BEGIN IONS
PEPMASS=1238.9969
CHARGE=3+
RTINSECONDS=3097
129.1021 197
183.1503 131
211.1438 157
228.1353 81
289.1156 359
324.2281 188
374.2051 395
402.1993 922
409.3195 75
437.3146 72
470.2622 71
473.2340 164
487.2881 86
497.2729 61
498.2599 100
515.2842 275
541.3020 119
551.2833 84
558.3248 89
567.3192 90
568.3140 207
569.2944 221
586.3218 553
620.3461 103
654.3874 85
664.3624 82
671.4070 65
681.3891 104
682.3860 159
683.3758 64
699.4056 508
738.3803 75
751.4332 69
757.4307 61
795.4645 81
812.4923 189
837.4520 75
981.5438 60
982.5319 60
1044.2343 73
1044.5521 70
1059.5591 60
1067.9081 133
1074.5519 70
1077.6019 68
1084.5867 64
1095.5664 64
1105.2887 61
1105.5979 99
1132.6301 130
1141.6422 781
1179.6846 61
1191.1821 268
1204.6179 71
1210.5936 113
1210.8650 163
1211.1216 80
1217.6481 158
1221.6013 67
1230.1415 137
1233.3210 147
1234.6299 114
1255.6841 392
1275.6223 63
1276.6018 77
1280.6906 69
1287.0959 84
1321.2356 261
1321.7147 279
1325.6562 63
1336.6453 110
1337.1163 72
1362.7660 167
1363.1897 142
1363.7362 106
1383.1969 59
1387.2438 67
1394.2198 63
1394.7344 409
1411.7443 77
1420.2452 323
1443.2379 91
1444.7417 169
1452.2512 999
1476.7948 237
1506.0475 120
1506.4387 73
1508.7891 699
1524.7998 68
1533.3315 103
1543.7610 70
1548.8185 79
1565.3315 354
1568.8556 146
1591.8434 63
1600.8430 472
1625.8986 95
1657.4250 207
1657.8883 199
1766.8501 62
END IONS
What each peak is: 620.3461 [y5] | 1141.6422 [y19^2] | 1191.1821 [y20^2] | 1255.6841 [y21^2] | 1394.7344 [y23^2] | 1452.2512 [y24^2] | 1508.7891 [y25^2] | 1565.3315 [y26^2] | 1600.8430 [y27^2] | 289.1156 [b3] | 402.1993 [b4] | 515.2842 [b5] | 586.3218 [b6] | 699.4056 [b7] | 812.4923 [b8] | 1074.5519 [b10] | 129.1021 [y1-H2O] | 558.3248 [y9-NH3^2] | 1420.2452 [y24-CH4SO^2] | 1443.2379 [y24-H2O^2] | 1476.7948 [y25-CH4SO^2] | 1533.3315 [y26-CH4SO^2] | 1568.8556 [y27-CH4SO^2] | 1591.8434 [y27-H2O^2] | 497.2729 [b5-H2O] | 498.2599 [b5-NH3] | 568.3140 [b6-H2O] | 569.2944 [b6-NH3] | 681.3891 [b7-H2O] | 682.3860 [b7-NH3] | 795.4645 [b8-NH3] | 374.2051 [a4] | 487.2881 [a5] | 671.4070 [a7] | 1233.3210 [precursor-NH3^3] | 228.1353 [internal-NI]
Suggested sequence: SSNIIALIDM[Oxidation]MEVPAVQLQEIRDKIRDQMTLK - 85%; or SSNIIALIDMM[Oxidation]EVPAVQLQEIRDKIRDQMTLK - 5%
Localization is not certain.
Modifications: oxidation on M10 | Calculated mass: 3713.9518 Da | Explained intensity: 61% | Bonds covered: 12 of 31 | Residues the ladder does not order: S1-N3, P14-D27, Q28-K32

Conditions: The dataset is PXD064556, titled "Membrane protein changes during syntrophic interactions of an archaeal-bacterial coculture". The study's record names Nitratidesulfovibrio vulgaris str. Hildenborough and Methanococcus maripaludis S2. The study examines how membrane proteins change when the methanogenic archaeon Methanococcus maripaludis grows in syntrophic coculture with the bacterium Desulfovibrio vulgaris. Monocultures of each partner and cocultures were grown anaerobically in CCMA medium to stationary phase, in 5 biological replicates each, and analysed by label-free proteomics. The sample: treatment: monoculture; material: whole cells; medium: CCMA medium, anaerobic, 37 °C; time: stationary phase. For digestion, trypsin was used. Setup: Orbitrap Exploris 480, HCD.